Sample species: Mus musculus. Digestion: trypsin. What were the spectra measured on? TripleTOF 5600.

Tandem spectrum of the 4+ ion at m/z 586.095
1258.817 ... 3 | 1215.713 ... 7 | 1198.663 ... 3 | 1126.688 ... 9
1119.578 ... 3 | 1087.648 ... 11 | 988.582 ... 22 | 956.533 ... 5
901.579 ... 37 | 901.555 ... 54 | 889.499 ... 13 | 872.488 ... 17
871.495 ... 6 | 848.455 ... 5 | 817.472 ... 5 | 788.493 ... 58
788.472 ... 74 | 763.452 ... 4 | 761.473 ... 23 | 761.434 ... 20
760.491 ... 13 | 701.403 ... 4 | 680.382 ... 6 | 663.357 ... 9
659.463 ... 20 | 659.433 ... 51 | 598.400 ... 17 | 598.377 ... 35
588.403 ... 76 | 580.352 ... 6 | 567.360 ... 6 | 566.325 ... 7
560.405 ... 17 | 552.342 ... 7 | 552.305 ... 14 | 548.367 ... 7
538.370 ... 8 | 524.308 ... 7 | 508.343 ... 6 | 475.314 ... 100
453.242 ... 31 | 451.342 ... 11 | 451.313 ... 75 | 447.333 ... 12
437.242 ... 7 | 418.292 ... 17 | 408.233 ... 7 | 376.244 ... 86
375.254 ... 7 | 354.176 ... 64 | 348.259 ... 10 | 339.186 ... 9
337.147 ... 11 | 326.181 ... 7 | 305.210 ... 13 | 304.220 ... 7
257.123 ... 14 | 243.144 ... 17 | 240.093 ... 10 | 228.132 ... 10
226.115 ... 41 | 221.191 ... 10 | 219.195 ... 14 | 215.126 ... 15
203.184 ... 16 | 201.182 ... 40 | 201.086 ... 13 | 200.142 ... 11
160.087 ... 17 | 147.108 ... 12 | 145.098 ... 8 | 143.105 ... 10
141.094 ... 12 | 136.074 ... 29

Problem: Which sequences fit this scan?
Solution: [iTRAQ8plex]-AVLAELPQQVVQYFK[iTRAQ8plex] [99%]

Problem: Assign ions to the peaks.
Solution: {"451.313": "y1", "598.377": "y2", "761.434": "y3", "889.499": "y4", "988.582": "y5", "1087.648": "y6", "1215.713": "y7", "376.244": "b1", "475.314": "b2", "588.403": "b3", "659.433": "b4", "788.472": "b5", "901.555": "b6", "1126.688": "b8", "872.488": "y4-17", "1198.663": "y7-17", "348.259": "a1", "560.405": "a3", "201.086": "int(AE)", "226.115": "int(PQ)", "228.132": "int(QV)", "257.123": "int(QQ)", "354.176": "int(PQQ)", "453.242": "int(PQQV)", "552.305": "int(PQQVV)", "136.074": "immonium Y", "305.210": "intact tag"}

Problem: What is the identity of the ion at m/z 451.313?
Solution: That peak, m/z 451.313, is y1: the last residue (K), charge 1+.

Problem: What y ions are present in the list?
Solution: y1, y2, y3, y4, y5, y6 and y7.